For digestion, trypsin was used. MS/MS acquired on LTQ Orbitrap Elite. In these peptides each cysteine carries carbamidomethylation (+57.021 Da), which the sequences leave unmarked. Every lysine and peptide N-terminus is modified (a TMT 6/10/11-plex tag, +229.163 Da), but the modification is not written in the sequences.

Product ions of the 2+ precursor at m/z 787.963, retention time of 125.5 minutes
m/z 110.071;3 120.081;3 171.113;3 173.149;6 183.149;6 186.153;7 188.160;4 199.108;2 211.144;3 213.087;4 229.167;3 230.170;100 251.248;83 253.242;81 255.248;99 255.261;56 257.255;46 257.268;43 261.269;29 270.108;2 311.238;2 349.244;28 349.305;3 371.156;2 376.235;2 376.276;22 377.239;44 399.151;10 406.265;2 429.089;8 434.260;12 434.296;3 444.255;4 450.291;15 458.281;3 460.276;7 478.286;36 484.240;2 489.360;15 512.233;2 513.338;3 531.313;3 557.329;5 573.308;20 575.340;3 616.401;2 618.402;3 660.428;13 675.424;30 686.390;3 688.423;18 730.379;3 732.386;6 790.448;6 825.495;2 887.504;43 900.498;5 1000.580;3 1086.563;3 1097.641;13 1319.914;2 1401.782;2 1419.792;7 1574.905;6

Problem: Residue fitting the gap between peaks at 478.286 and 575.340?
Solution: They sit 97.054 apart, and that matches proline (P) (residue mass 97.053).

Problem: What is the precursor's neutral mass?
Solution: Computed: 1573.911 Da. Method: (m/z − 1.00728) × 2.

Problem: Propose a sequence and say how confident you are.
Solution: FTPLPDGELK
Assignment confidence: 99%
Next best: none in contention

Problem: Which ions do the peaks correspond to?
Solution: 120.08 -> imm. F; 230.17 -> whole tag; 270.11 -> int PDG; 349.24 -> a_1; 376.28 -> y_1; 377.24 -> b_1; 399.15 -> int PDGE; 444.26 -> y_6++; 450.29 -> a_2; 460.28 -> b_2-H2O; 478.29 -> b_2; 489.36 -> y_2; 512.23 -> int PDGEL; 557.33 -> b_3-H2O; 575.34 -> b_3; 618.40 -> y_3; 660.43 -> a_4; 675.42 -> y_4; 688.42 -> b_4; 790.45 -> y_5; 887.50 -> y_6; 900.50 -> b_6; 1000.58 -> y_7; 1086.56 -> b_8; 1097.64 -> y_8

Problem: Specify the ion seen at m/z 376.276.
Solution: At m/z 376.276: y_1, corresponding to the last residue (K), charge 1+.

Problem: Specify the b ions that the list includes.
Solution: b1, b2, b3, b4, b6 and b8.

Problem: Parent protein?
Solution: CAAX prenyl protease (A0A3Q2GQ54), residues 221 to 230.